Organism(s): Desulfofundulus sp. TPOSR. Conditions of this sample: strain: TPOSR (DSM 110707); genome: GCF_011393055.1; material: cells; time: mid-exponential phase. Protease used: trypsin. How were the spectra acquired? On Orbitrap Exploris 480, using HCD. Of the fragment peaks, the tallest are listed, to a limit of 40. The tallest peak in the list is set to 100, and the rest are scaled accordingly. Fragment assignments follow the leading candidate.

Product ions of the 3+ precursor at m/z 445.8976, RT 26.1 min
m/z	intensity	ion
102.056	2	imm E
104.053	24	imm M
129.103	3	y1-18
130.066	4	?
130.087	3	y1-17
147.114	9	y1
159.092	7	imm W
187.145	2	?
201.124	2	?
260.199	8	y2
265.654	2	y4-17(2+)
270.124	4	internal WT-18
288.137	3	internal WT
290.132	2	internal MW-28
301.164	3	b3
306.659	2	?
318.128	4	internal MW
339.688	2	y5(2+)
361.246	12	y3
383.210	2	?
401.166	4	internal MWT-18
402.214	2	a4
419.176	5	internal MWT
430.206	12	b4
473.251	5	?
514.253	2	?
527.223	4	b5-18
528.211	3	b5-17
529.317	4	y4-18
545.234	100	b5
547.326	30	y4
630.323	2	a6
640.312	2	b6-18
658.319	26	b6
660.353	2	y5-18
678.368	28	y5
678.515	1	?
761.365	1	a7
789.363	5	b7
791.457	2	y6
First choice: RGSEDIMWTIK - secure, 99%
Chemical formula: C58H94N16O18S
Error: +4.3 ppm
Cleavages seen: 8 of 10
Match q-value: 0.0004
Observed mass: 1334.671 Da
Peptide ends: one end was not made by the enzyme
Residues whose order the peaks leave open: R1-S3